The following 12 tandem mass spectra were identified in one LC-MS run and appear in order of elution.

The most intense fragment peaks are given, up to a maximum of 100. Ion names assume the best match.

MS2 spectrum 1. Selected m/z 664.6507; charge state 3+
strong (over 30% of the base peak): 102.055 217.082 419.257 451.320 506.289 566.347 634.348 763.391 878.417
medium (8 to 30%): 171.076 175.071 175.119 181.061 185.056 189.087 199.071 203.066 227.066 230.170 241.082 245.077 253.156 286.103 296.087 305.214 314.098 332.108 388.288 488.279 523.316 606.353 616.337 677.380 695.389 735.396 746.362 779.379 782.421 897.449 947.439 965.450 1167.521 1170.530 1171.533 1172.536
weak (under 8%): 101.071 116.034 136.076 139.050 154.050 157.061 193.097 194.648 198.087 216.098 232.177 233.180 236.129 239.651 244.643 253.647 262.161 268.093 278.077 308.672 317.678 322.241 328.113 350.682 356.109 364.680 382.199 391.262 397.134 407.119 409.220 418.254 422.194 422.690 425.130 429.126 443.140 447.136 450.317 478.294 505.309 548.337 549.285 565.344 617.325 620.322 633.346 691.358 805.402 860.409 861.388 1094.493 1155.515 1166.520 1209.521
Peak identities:
m/z 451.320: y1
m/z 566.347: y2
m/z 695.389: y3
m/z 782.421: y4
m/z 897.449: y5
m/z 419.257: b1
m/z 506.289: b2
m/z 634.348: b3
m/z 763.391: b4
m/z 878.417: b5
m/z 965.450: b6
m/z 1094.493: b7
m/z 1209.521: b8
m/z 548.337: y2-H2O
m/z 677.380: y3-H2O
m/z 488.279: b2-H2O
m/z 616.337: b3-H2O
m/z 617.325: b3-NH3
m/z 746.362: b4-NH3
m/z 860.409: b5-H2O
m/z 861.388: b5-NH3
m/z 947.439: b6-H2O
m/z 391.262: a1
m/z 478.294: a2
m/z 606.353: a3
m/z 735.396: a4
m/z 175.071: internal-DS-CO
m/z 185.056: internal-DS-H2O
m/z 189.087: internal-SE-CO
m/z 198.087: internal-SQ-H2O
m/z 199.071: internal-SE-H2O
m/z 203.066: internal-DS
m/z 216.098: internal-SQ
m/z 217.082: internal-SE
m/z 227.066: internal-ED-H2O
m/z 245.077: internal-ED
m/z 314.098: internal-EDS-H2O
m/z 332.108: internal-EDS
m/z 447.136: internal-DSED
m/z 101.071: imm Q
m/z 102.055: imm E
m/z 305.214: intact tag
Leading candidate: (+304.21)-NSQEDSEDSEDK(+304.21) via the M+1 peak (almost certain)
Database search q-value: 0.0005 | Protein match: Nuclear ubiquitous casein and cyclin-dependent kinase substrate 1 (NUCKS1, Q9H1E3) | Neutral mass: 1990.930 Da (M+1 peak)

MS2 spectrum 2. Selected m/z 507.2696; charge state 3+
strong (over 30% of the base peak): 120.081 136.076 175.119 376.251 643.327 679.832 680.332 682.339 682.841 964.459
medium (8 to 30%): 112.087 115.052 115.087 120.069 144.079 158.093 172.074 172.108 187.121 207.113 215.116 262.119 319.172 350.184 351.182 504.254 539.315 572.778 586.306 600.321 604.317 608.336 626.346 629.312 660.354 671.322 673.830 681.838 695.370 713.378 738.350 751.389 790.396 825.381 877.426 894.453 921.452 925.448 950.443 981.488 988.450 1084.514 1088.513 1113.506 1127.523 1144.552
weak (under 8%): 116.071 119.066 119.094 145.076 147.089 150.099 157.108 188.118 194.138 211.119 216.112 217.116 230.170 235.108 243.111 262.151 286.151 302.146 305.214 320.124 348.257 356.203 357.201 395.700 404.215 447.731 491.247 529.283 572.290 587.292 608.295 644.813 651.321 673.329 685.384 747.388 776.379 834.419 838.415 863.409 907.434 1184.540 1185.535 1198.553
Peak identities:
m/z 175.119: y1
m/z 262.151: y2
m/z 319.172: y3
m/z 660.354: y7
m/z 404.215: y8 2+
m/z 894.453: y9
m/z 447.731: y9 2+
m/z 981.488: y10
m/z 491.247: y10 2+
m/z 1144.552: y11
m/z 572.778: y11 2+
m/z 376.251: b1
m/z 539.315: b2
m/z 626.346: b3
m/z 713.378: b4
m/z 157.108: y1-H2O
m/z 158.093: y1-NH3
m/z 302.146: y3-NH3
m/z 529.283: y5-NH3
m/z 586.306: y6-NH3
m/z 643.327: y7-NH3
m/z 790.396: y8-NH3
m/z 395.700: y8-NH3 2+
m/z 877.426: y9-NH3
m/z 964.459: y10-NH3
m/z 1127.523: y11-NH3
m/z 608.336: b3-H2O
m/z 695.370: b4-H2O
m/z 348.257: a1
m/z 685.384: a4
m/z 172.074: internal-GGG
m/z 207.113: internal-SF-CO
m/z 235.108: internal-SF
m/z 262.119: internal-FGG
m/z 112.087: imm R-NH3
m/z 120.081: imm F
m/z 136.076: imm Y
m/z 305.214: intact tag
Leading candidate: (+304.21)-AYSSFGGGR(+14.02)GSR (highly likely)
Protein match: Eukaryotic translation initiation factor 4H (EIF4H, Q15056) | Neutral mass: 1518.787 Da

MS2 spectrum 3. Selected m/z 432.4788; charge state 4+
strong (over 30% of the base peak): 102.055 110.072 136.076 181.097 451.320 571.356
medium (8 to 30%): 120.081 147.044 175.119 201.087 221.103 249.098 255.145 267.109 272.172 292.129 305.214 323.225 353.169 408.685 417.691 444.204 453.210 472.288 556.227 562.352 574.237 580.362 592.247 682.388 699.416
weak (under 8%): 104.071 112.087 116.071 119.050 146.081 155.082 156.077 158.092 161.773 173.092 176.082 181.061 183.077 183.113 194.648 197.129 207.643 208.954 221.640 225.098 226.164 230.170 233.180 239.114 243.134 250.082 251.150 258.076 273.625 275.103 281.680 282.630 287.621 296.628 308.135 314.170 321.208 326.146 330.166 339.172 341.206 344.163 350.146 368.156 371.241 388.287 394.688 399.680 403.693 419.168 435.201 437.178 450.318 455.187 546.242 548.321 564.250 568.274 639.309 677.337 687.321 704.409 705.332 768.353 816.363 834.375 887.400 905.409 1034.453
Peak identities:
m/z 451.320: y1
m/z 226.164: y1 2+
m/z 580.362: y2
m/z 267.109: b2
m/z 368.156: b3
m/z 455.187: b4
m/z 592.247: b5
m/z 296.628: b5 2+
m/z 705.332: b6
m/z 353.169: b6 2+
m/z 834.375: b7
m/z 417.691: b7 2+
m/z 905.409: b8
m/z 453.210: b8 2+
m/z 1034.453: b9
m/z 562.352: y2-H2O
m/z 281.680: y2-H2O 2+
m/z 249.098: b2-H2O
m/z 350.146: b3-H2O
m/z 437.178: b4-H2O
m/z 574.237: b5-H2O
m/z 287.621: b5-H2O 2+
m/z 687.321: b6-H2O
m/z 344.163: b6-H2O 2+
m/z 816.363: b7-H2O
m/z 408.685: b7-H2O 2+
m/z 887.400: b8-H2O
m/z 444.204: b8-H2O 2+
m/z 102.055: a1
m/z 239.114: a2
m/z 564.250: a5
m/z 677.337: a6
m/z 173.092: internal-EA-CO
m/z 183.077: internal-EA-H2O
m/z 201.087: internal-EA
m/z 225.098: internal-SH
m/z 243.134: internal-LE
m/z 251.150: internal-HL
m/z 308.135: internal-HTS-H2O
m/z 314.170: internal-LEA
m/z 326.146: internal-HTS
m/z 110.072: imm H
m/z 305.214: intact tag
Leading candidate: EHTSHLEAELEK(+304.21) (almost certain)
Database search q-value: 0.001 | Protein match: Ribosome-binding protein 1 (RRBP1, Q9P2E9) | Neutral mass: 1725.886 Da

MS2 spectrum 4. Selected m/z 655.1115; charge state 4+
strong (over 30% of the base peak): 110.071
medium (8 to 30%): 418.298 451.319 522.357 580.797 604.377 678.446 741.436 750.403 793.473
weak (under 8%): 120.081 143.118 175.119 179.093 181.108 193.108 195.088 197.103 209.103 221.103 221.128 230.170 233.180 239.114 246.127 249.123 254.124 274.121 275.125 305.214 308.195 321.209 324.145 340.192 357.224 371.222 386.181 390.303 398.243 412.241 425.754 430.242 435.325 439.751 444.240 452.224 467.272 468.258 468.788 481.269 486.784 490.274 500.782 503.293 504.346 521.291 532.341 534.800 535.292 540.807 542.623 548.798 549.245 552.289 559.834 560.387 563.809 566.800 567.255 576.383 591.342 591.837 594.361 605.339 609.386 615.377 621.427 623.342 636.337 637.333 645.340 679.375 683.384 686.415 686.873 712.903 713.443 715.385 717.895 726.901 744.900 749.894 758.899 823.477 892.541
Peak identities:
m/z 451.319: y1
m/z 522.357: y2
m/z 621.427: y3
m/z 678.446: y4
m/z 793.473: y5
m/z 892.541: y6
m/z 418.298: b1
m/z 532.341: b2
m/z 679.375: b3
m/z 444.240: b5 2+
m/z 500.782: b6 2+
m/z 580.797: b7 2+
m/z 637.333: b8 2+
m/z 686.873: b9 2+
m/z 715.385: b10 2+
m/z 758.899: b11 2+
m/z 615.377: b3-CH4SO
m/z 686.415: b4-CH4SO
m/z 823.477: b5-CH4SO
m/z 749.894: b11-H2O 2+
m/z 390.303: a1
m/z 504.346: a2
m/z 181.108: internal-AH-CO
m/z 209.103: internal-AH
m/z 246.127: internal-LC(+57.02)-CO
m/z 274.121: internal-LC(+57.02)
m/z 110.071: imm H
m/z 305.214: intact tag
Leading candidate: (+304.21)-INM(+15.99)AHLC(+57.02)IVGSHAVN(+0.98)GVAK(+304.21) via the M+1 peak (highly likely)
Protein match: Glycogen phosphorylase, liver form (PYGL, P06737) | Neutral mass: 2616.417 Da (M+1 peak)

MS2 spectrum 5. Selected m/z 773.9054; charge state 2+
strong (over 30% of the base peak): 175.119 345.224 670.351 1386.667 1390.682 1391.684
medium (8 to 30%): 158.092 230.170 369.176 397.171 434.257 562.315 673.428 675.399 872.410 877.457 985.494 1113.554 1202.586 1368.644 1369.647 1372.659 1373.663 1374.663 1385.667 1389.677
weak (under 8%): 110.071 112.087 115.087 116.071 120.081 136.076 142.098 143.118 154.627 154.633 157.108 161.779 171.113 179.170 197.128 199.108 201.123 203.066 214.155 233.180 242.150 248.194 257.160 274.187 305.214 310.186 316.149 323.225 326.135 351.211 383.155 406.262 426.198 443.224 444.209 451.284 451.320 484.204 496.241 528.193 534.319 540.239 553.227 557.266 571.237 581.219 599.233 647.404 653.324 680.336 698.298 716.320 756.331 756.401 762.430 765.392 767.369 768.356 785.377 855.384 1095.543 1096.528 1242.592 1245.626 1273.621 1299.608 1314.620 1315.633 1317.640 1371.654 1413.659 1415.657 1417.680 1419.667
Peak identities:
m/z 175.119: y1
m/z 274.187: y2
m/z 345.224: y3
m/z 557.266: y5
m/z 670.351: y6
m/z 785.377: y7
m/z 872.410: y8
m/z 985.494: y9
m/z 1113.554: y10
m/z 434.257: b1
m/z 562.315: b2
m/z 675.399: b3
m/z 762.430: b4
m/z 877.457: b5
m/z 1202.586: b8
m/z 1273.621: b9
m/z 157.108: y1-H2O
m/z 158.092: y1-NH3
m/z 257.160: y2-NH3
m/z 443.224: y4-NH3
m/z 540.239: y5-NH3
m/z 653.324: y6-NH3
m/z 767.369: y7-H2O
m/z 768.356: y7-NH3
m/z 855.384: y8-NH3
m/z 1095.543: y10-H2O
m/z 1096.528: y10-NH3
m/z 406.262: a1
m/z 534.319: a2
m/z 647.404: a3
m/z 1245.626: a9
m/z 765.392: parent-NH3 2+
m/z 143.118: internal-AV-CO
m/z 171.113: internal-AV
m/z 201.123: internal-IS
m/z 203.066: internal-SD
m/z 214.155: internal-QI-CO
m/z 242.150: internal-QI
m/z 316.149: internal-ISD
m/z 326.135: internal-DID(-18.01)
m/z 383.155: internal-D(-18.01)DAV
m/z 397.171: internal-ID(-18.01)DA
m/z 444.209: internal-QISD
m/z 112.087: imm R-NH3
m/z 305.214: intact tag
Leading candidate: (+304.21)-EQISDID(-18.01)DAVR (highly likely); alternatively (+304.21)-EQISDIDD(-18.01)AVR (less likely)
The fragments leave the site open.
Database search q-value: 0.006 | Protein match: Activated RNA polymerase II transcriptional coactivator p15 (SUB1, P53999) | Neutral mass: 1545.796 Da

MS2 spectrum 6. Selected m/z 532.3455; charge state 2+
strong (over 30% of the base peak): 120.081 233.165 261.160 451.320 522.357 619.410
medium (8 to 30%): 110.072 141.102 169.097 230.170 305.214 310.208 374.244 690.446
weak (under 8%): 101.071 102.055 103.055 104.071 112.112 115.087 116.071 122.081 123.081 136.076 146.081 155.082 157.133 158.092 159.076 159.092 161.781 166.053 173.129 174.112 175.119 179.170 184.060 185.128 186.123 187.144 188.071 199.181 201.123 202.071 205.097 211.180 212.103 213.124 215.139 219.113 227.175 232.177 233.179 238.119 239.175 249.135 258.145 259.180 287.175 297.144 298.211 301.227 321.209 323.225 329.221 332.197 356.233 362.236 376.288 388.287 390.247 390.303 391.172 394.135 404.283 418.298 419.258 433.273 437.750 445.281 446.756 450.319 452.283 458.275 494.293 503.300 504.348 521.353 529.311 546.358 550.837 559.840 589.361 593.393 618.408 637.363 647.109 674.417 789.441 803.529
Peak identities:
m/z 451.320: y1
m/z 522.357: y2
m/z 619.410: y3
m/z 690.446: y4
m/z 803.529: y5
m/z 261.160: b2
m/z 374.244: b3
m/z 445.281: b4
m/z 504.348: y2-H2O
m/z 356.233: b3-H2O
m/z 233.165: a2
m/z 141.102: internal-AP-CO
m/z 157.133: internal-LA-CO
m/z 169.097: internal-AP
m/z 185.128: internal-LA
m/z 199.181: internal-IL-CO
m/z 227.175: internal-IL
m/z 298.211: internal-ILA
m/z 120.081: imm F
m/z 305.214: intact tag
Leading candidate: FILAPAK(+304.21) (highly likely)
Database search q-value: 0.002 | Protein match: Prolyl 4-hydroxylase subunit alpha-1 (P4HA1, P13674) | Neutral mass: 1062.676 Da

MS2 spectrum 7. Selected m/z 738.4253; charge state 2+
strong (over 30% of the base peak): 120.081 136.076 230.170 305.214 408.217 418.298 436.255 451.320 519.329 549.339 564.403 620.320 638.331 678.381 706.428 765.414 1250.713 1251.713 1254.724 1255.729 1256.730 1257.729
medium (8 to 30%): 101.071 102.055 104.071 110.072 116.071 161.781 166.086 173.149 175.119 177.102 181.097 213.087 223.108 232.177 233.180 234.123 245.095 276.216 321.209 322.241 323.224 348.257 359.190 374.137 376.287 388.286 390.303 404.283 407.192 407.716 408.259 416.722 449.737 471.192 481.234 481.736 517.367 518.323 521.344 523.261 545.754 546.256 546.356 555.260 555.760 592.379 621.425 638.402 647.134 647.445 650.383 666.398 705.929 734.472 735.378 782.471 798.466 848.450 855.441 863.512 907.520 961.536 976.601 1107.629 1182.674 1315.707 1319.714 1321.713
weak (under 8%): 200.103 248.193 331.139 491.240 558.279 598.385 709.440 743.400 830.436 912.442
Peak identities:
m/z 451.320: y1
m/z 564.403: y2
m/z 798.466: y4
m/z 436.255: b1
m/z 549.339: b2
m/z 678.381: b3
m/z 765.414: b4
m/z 912.442: b5
m/z 647.445: y3-CH4SO
m/z 734.472: y4-CH4SO
m/z 863.512: y5-CH4SO
m/z 976.601: y6-CH4SO
m/z 848.450: b5-CH4SO
m/z 961.536: b6-CH4SO
m/z 408.259: a1
m/z 521.344: a2
m/z 650.383: a3
m/z 706.428: parent-CH4SO 2+
m/z 102.055: imm E
m/z 305.214: intact tag
Leading candidate: (+304.21)-MLESM(+15.99)IK(+304.21) (almost certain)
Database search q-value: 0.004 | Protein match: Pyruvate kinase PKM (PKM, P14618) | Neutral mass: 1474.836 Da | Peptide ends: one end was not made by the enzyme

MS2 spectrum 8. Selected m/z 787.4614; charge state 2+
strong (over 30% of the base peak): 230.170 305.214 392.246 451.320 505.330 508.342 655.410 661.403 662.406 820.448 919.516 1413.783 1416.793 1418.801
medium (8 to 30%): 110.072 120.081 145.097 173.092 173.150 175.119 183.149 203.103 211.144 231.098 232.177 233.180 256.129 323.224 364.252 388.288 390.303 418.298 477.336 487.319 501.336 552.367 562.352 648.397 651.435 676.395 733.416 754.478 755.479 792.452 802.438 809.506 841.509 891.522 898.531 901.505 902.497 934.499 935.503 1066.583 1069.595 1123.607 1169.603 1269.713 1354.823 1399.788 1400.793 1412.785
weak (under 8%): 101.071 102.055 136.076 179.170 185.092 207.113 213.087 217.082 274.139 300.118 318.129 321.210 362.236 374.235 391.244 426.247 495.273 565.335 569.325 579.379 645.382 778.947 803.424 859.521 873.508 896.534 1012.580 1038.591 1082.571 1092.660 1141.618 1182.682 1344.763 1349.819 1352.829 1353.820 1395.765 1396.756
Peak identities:
m/z 451.320: y1
m/z 508.342: y2
m/z 655.410: y3
m/z 754.478: y4
m/z 841.509: y5
m/z 898.531: y6
m/z 1012.580: y7
m/z 1069.595: y8
m/z 1182.682: y9
m/z 392.246: b1
m/z 505.330: b2
m/z 562.352: b3
m/z 676.395: b4
m/z 733.416: b5
m/z 820.448: b6
m/z 919.516: b7
m/z 1066.583: b8
m/z 1123.607: b9
m/z 487.319: b2-H2O
m/z 802.438: b6-H2O
m/z 803.424: b6-NH3
m/z 901.505: b7-H2O
m/z 902.497: b7-NH3
m/z 364.252: a1
m/z 477.336: a2
m/z 648.397: a4
m/z 792.452: a6
m/z 891.522: a7
m/z 1038.591: a8
m/z 778.947: parent-NH3 2+
m/z 120.081: imm F
m/z 305.214: intact tag
Leading candidate: (+304.21)-SIGNGSVFGK(+304.21) (almost certain)
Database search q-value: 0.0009 | Protein match: Malate dehydrogenase, cytoplasmic (MDH1, P40925) | Neutral mass: 1572.908 Da | Peptide ends: one end was not made by the enzyme

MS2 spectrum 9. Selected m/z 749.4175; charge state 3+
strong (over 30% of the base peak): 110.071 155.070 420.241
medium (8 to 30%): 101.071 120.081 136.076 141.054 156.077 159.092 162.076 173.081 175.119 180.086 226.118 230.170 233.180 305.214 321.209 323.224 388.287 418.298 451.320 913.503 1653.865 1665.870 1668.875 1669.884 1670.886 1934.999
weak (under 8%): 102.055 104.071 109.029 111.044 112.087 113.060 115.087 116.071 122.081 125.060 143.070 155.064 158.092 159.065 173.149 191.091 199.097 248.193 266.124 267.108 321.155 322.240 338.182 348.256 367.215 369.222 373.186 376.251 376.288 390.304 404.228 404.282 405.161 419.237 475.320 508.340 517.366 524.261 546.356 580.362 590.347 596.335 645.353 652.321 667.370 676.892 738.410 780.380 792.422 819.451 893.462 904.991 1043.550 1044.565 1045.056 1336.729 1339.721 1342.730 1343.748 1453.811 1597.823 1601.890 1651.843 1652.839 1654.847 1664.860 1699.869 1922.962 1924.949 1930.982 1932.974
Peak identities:
m/z 175.119: y1
m/z 338.182: y2
m/z 524.261: y3
m/z 652.321: y4
m/z 780.380: y5
m/z 893.462: y6
m/z 1453.811: y8
m/z 913.503: y11 2+
m/z 420.241: b1
m/z 645.353: b3
m/z 792.422: b4
m/z 676.892: b6 2+
m/z 158.092: y1-NH3
m/z 321.155: y2-NH3
m/z 904.991: y11-NH3 2+
m/z 373.186: internal-PQF
m/z 101.071: imm Q
m/z 112.087: imm R-NH3
m/z 120.081: imm F
m/z 136.076: imm Y
m/z 159.092: imm W
m/z 305.214: intact tag
Leading candidate: (+304.21)-DPQFQK(+304.21)LQQWYR via the M+1 peak (almost certain)
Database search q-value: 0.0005 | Protein match: Glucose-6-phosphate isomerase (GPI, P06744) | Neutral mass: 2245.231 Da (M+1 peak)

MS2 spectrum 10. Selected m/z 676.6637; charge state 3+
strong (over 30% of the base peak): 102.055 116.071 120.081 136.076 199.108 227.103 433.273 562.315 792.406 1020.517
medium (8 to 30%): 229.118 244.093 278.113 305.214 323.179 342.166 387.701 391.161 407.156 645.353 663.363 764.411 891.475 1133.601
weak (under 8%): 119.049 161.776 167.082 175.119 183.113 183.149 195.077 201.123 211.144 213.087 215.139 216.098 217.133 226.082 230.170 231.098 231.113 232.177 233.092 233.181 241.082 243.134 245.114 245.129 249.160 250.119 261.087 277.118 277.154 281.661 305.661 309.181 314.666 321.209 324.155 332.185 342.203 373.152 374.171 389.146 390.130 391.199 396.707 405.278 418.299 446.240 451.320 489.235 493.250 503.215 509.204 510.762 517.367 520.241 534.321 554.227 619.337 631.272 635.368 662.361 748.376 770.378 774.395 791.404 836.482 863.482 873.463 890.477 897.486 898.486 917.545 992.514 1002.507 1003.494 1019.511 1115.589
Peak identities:
m/z 116.071: y1
m/z 245.114: y2
m/z 342.166: y3
m/z 489.235: y4
m/z 433.273: b1
m/z 562.315: b2
m/z 663.363: b3
m/z 792.406: b4
m/z 891.475: b5
m/z 1020.517: b6
m/z 1133.601: b7
m/z 227.103: y2-H2O
m/z 324.155: y3-H2O
m/z 645.353: b3-H2O
m/z 774.395: b4-H2O
m/z 873.463: b5-H2O
m/z 1002.507: b6-H2O
m/z 1003.494: b6-NH3
m/z 1115.589: b7-H2O
m/z 405.278: a1
m/z 534.321: a2
m/z 635.368: a3
m/z 764.411: a4
m/z 863.482: a5
m/z 201.123: internal-EV-CO
m/z 213.087: internal-ET-H2O
m/z 215.139: internal-EL-CO
m/z 216.098: internal-NE-CO
m/z 217.133: internal-FP-CO
m/z 226.082: internal-NE-H2O
m/z 229.118: internal-EV
m/z 231.098: internal-ET
m/z 243.134: internal-EL
m/z 244.093: internal-NE
m/z 245.129: internal-FP
m/z 249.160: internal-LY-CO
m/z 250.119: internal-YN-CO
m/z 277.118: internal-EF
m/z 277.154: internal-LY
m/z 278.113: internal-YN
m/z 342.203: internal-VEL
m/z 373.152: internal-NEF-H2O
m/z 374.171: internal-EFP
m/z 389.146: internal-YNE-H2O
m/z 391.161: internal-NEF
m/z 391.199: internal-LYN
m/z 407.156: internal-YNE
m/z 503.215: internal-EFPE
m/z 520.241: internal-ELYN
m/z 554.227: internal-YNEF
m/z 102.055: imm E
m/z 120.081: imm F
m/z 136.076: imm Y
m/z 305.214: intact tag
Leading candidate: (+304.21)-QETEVELYNEFPEP (almost certain)
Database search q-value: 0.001 | Protein match: Ras-related protein Rab-7a (RAB7A, P51149) | Neutral mass: 2026.969 Da | Peptide ends: one end was not made by the enzyme

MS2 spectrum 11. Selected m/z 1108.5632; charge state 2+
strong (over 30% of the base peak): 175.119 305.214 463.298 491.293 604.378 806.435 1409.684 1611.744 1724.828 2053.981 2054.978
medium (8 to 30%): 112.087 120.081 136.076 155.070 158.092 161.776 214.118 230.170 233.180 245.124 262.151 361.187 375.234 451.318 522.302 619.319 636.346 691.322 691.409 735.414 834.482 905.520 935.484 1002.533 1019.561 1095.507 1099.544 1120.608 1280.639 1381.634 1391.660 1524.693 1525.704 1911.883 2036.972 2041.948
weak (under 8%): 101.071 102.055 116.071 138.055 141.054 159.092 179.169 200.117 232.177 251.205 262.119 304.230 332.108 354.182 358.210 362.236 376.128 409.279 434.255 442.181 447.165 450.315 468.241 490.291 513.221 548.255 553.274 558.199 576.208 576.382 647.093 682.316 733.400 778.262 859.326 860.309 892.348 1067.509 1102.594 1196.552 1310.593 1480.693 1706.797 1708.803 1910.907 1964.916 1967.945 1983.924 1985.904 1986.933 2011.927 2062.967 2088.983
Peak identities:
m/z 175.119: y1
m/z 262.151: y2
m/z 375.234: y3
m/z 522.302: y4
m/z 636.346: y5
m/z 735.414: y6
m/z 834.482: y7
m/z 905.520: y8
m/z 1019.561: y9
m/z 1120.608: y10
m/z 1280.639: y11
m/z 1409.684: y12
m/z 1611.744: y14
m/z 1724.828: y15
m/z 491.293: b1
m/z 604.378: b2
m/z 691.409: b3
m/z 806.435: b4
m/z 935.484: b5
m/z 1095.507: b6
m/z 1196.552: b7
m/z 1310.593: b8
m/z 1381.634: b9
m/z 1480.693: b10
m/z 158.092: y1-NH3
m/z 245.124: y2-NH3
m/z 358.210: y3-NH3
m/z 619.319: y5-NH3
m/z 1002.533: y9-NH3
m/z 1102.594: y10-H2O
m/z 1391.660: y12-H2O
m/z 463.298: a1
m/z 576.382: a2
m/z 1067.509: a6
m/z 1099.544: parent-NH3 2+
m/z 214.118: internal-VN
m/z 262.119: internal-NF
m/z 332.108: internal-SDE
m/z 361.187: internal-VNF
m/z 376.128: internal-C(+57.02)TN
m/z 447.165: internal-C(+57.02)TNA
m/z 102.055: imm E
m/z 112.087: imm R-NH3
m/z 120.081: imm F
m/z 159.092: imm W
m/z 305.214: intact tag
Leading candidate: (+304.21)-WLSDEC(+57.02)TNAVVNFLSR via the M+1 peak (almost certain)
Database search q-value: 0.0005 | Protein match: Enoyl-CoA delta isomerase 2 (ECI2, O75521) | Neutral mass: 2215.112 Da (M+1 peak)

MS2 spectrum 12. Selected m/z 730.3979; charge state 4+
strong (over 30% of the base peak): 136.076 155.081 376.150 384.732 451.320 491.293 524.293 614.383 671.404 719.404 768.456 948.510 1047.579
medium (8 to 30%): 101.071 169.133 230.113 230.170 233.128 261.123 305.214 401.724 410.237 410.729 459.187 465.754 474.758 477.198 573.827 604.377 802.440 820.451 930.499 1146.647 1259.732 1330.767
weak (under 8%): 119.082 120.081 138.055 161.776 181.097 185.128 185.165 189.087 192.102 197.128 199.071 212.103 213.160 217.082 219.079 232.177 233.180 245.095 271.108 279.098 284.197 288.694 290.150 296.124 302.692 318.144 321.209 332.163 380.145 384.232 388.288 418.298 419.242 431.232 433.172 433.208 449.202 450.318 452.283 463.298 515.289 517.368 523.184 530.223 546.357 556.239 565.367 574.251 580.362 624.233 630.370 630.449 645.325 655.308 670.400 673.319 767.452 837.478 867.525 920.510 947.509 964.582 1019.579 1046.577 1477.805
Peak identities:
m/z 451.320: y1
m/z 614.383: y2
m/z 671.404: y3
m/z 768.456: y4
m/z 384.732: y4 2+
m/z 867.525: y5
m/z 964.582: y6
m/z 491.293: b1
m/z 604.377: b2
m/z 719.404: b3
m/z 820.451: b4
m/z 948.510: b5
m/z 1047.579: b6
m/z 1146.647: b7
m/z 1259.732: b8
m/z 1330.767: b9
m/z 1477.805: b10
m/z 802.440: b4-H2O
m/z 930.499: b5-H2O
m/z 463.298: a1
m/z 920.510: a5
m/z 1019.579: a6
m/z 155.081: internal-PG
m/z 169.133: internal-PV-CO
m/z 185.128: internal-LA
m/z 185.165: internal-VL-CO
m/z 189.087: internal-DT-CO
m/z 197.128: internal-PV
m/z 199.071: internal-DT-H2O
m/z 212.103: internal-TQ-H2O
m/z 213.160: internal-VL
m/z 217.082: internal-DT
m/z 219.079: internal-AM(+15.99)
m/z 230.113: internal-TQ
m/z 233.128: internal-PY-CO
m/z 245.095: internal-M(+15.99)P
m/z 261.123: internal-PY
m/z 279.098: internal-YD
m/z 284.197: internal-VLA
m/z 318.144: internal-PGY
m/z 332.163: internal-LAM(+15.99)
m/z 376.150: internal-PYD
m/z 380.145: internal-YDT
m/z 431.232: internal-VLAM(+15.99)
m/z 477.198: internal-PYDT
m/z 523.184: internal-M(+15.99)PYD
m/z 574.251: internal-PYDTP
m/z 673.319: internal-PYDTPV
m/z 101.071: imm Q
m/z 136.076: imm Y
m/z 305.214: intact tag
Leading candidate: (+304.21)-WLDTQVVLAM(+15.99)PYDTPVPGYK(+304.21) via the M+1 peak (almost certain)
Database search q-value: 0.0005 | Protein match: Glycogen phosphorylase, brain form (PYGB, P11216) | Neutral mass: 2917.562 Da (M+1 peak)

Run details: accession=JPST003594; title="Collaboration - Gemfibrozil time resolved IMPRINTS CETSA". Sample from Homo sapiens. Sample conditions: strain: PC3; fraction: 17. The digest was prepared with trypsin. Instrument used: Q Exactive. Fragmentation used: HCD.